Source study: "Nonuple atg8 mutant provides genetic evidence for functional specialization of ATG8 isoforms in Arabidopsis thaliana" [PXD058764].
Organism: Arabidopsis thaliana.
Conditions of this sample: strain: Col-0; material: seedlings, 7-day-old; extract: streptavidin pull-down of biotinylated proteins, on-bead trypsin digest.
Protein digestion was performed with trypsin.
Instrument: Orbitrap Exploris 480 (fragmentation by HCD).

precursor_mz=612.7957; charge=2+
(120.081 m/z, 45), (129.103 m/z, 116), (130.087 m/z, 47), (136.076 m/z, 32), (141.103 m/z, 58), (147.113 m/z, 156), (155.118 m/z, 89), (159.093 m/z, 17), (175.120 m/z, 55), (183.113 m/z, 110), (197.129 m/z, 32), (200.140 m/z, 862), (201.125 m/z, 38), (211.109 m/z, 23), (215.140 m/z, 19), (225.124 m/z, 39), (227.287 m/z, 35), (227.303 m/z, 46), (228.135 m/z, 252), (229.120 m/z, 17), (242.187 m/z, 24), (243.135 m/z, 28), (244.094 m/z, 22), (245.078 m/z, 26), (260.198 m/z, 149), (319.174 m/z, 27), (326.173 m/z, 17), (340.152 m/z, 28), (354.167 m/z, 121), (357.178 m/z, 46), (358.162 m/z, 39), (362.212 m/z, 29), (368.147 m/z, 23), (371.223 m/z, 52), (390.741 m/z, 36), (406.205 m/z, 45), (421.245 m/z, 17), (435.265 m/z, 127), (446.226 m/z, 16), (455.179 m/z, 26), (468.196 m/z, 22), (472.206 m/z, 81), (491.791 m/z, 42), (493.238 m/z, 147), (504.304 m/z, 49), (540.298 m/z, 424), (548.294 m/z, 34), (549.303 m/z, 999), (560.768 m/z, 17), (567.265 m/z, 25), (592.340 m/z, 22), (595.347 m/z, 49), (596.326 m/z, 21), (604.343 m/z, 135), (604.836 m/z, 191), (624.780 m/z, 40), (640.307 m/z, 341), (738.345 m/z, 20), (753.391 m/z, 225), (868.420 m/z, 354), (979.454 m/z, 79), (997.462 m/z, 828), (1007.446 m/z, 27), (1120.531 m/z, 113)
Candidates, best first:
  NIEDIFSSGSR 99%
Elemental formula: C51H81N15O20
Bonds covered: 8 of 10
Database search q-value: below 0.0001
Ion assignments:
(120.081 m/z, 45) <imm(F)>, (129.103 m/z, 116) <?>, (130.087 m/z, 47) <?>, (136.076 m/z, 32) <?>, (141.103 m/z, 58) <?>, (147.113 m/z, 156) <?>, (155.118 m/z, 89) <?>, (159.093 m/z, 17) <?>, (175.120 m/z, 55) <y1>, (183.113 m/z, 110) <?>, (197.129 m/z, 32) <?>, (200.140 m/z, 862) <a2>, (201.125 m/z, 38) <internal DI-CO>, (211.109 m/z, 23) <b2-NH3>, (215.140 m/z, 19) <internal IE-CO>, (225.124 m/z, 39) <internal IE-H2O>, (227.287 m/z, 35) <?>, (227.303 m/z, 46) <?>, (228.135 m/z, 252) <b2>, (229.120 m/z, 17) <internal DI>, (242.187 m/z, 24) <?>, (243.135 m/z, 28) <internal IE>, (244.094 m/z, 22) <?>, (245.078 m/z, 26) <internal ED>, (260.198 m/z, 149) <?>, (319.174 m/z, 27) <y3>, (326.173 m/z, 17) <?>, (340.152 m/z, 28) <b3-NH3>, (354.167 m/z, 121) <?>, (357.178 m/z, 46) <b3>, (358.162 m/z, 39) <internal IED>, (362.212 m/z, 29) <?>, (368.147 m/z, 23) <?>, (371.223 m/z, 52) <?>, (390.741 m/z, 36) <?>, (406.205 m/z, 45) <y4>, (421.245 m/z, 17) <?>, (435.265 m/z, 127) <?>, (446.226 m/z, 16) <?>, (455.179 m/z, 26) <b4-NH3>, (468.196 m/z, 22) <?>, (472.206 m/z, 81) <b4>, (491.791 m/z, 42) <?>, (493.238 m/z, 147) <y5>, (504.304 m/z, 49) <?>, (540.298 m/z, 424) <?>, (548.294 m/z, 34) <?>, (549.303 m/z, 999) <?>, (560.768 m/z, 17) <?>, (567.265 m/z, 25) <?>, (592.340 m/z, 22) <?>, (595.347 m/z, 49) <?>, (596.326 m/z, 21) <?>, (604.343 m/z, 135) <?>, (604.836 m/z, 191) <?>, (624.780 m/z, 40) <?>, (640.307 m/z, 341) <y6>, (738.345 m/z, 20) <?>, (753.391 m/z, 225) <y7>, (868.420 m/z, 354) <y8>, (979.454 m/z, 79) <y9-H2O>, (997.462 m/z, 828) <y9>, (1007.446 m/z, 27) <?>, (1120.531 m/z, 113) <?>